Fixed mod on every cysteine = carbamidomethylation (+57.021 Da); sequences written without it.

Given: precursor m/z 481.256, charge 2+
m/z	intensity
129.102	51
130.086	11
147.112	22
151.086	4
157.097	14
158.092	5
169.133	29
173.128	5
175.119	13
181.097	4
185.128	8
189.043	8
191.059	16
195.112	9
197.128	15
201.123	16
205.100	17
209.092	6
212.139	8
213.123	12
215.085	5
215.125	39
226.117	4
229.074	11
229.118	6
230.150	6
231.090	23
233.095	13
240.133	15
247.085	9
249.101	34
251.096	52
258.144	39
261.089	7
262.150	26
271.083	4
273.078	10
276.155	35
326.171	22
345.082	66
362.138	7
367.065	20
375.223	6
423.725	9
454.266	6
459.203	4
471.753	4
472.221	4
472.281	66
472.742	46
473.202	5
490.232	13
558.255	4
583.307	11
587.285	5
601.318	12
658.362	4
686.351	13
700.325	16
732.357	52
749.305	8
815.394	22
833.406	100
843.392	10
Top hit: KTMEPVEK (prob. 0.99)
Elemental formula: C41H72N10O14S
Monoisotopic mass: 960.4950 Da
Explained intensity: 54%
Bonds covered: 7 of 7
Observed mass: 960.497 Da
Stretches of unproven order: none
Fragment ions: 833.406 = y7, 732.357 = y6, 129.102 = y1-H2O, 472.742 = prec-NH3^2+, 258.144 = y2-H2O, 276.155 = y2, 169.133 = internal-PV-CO, 147.112 = y1, 326.171 = internal-EPV, 815.394 = b7, 205.100 = internal-TM-CO, 201.123 = internal-VE-CO, 197.128 = internal-PV, 490.232 = b4, 233.095 = internal-TM, 686.351 = b6, 213.123 = b2-NH3, 601.318 = y5, 130.086 = y1-NH3, 583.307 = y5-H2O, 212.139 = b2-H2O, 261.089 = internal-ME, 362.138 = internal-TME, 230.150 = b2, 454.266 = y4-H2O, 229.118 = internal-VE, 375.223 = y3, 587.285 = b5, 473.202 = b4-NH3, 215.085 = internal-TM-H2O, 658.362 = a6, 472.221 = b4-H2O

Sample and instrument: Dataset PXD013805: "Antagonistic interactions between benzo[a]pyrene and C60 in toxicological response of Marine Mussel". Species of origin: Mytilus galloprovincialis. Experimental condition: material: digestive gland. Enzymatic digestion was performed using trypsin. The measurements were made on LTQ Orbitrap Velos.